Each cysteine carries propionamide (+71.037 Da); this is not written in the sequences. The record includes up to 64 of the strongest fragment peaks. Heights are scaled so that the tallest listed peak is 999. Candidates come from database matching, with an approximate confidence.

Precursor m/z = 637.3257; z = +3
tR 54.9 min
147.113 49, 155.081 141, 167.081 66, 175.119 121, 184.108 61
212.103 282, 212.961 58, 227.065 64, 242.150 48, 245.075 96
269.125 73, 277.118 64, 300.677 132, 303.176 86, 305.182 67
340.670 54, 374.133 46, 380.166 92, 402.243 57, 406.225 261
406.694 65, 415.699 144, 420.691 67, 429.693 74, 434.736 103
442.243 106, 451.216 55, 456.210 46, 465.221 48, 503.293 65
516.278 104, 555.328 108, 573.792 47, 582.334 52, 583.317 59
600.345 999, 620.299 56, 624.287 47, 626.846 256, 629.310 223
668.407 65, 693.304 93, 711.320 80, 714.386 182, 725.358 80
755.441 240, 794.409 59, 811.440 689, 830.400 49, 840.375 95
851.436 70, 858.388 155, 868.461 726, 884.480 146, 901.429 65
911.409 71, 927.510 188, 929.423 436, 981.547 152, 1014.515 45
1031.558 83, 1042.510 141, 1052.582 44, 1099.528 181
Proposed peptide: AGGHGPFSFALGPNPTVQR
Estimated confidence: 99%
Other possibilities: none found
Modifications: none; Formula: C86H128N26O24; Theoretical neutral mass: 1908.9595 Da; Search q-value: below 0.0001; Organism: Bos taurus; Precursor neutral mass: 1908.955 Da; Order not shown by the fragments: A1-H4, P6-F7
Ion assignments:
ion	m/z
int. GP	155.081
y1	175.119
int. PN-CO	184.108
int. PN	212.103
int. ALG	242.150
int. GPN	269.125
y5++	300.677
y2	303.176
b5	380.166
y3	402.243
y7++	406.225
b9-H2O++	420.691
b9++	429.693
y8++	434.736
b10-H2O++	456.210
b10++	465.221
y4	503.293
y5-H2O	582.334
y5-NH3	583.317
y5	600.345
b7	624.287
b8-H2O	693.304
b8	711.320
y6	714.386
y15++	794.409
y7	811.440
b9-H2O	840.375
y8-NH3	851.436
b9	858.388
y8	868.461
a10	901.429
b10-H2O	911.409
b10	929.423
y9	981.547
a11	1014.515
b11	1042.510
y10	1052.582
b12	1099.528
Another precursor seems to contribute: EDFESLLHSAK [z=2] - y1 147.113, b2 245.075, y3 305.182, y4 442.243, y5 555.328, y6 668.407, y7 755.441, y8 884.480

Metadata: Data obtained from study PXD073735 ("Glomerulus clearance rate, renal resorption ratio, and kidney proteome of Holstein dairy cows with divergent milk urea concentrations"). The sample originates from Bos taurus. Experimental condition: strain: German Holstein; material: kidney cortex and medulla; medium: total mixed ration, 15% crude protein. Digestion enzyme: trypsin. The mass spectrometer was Q Exactive HF.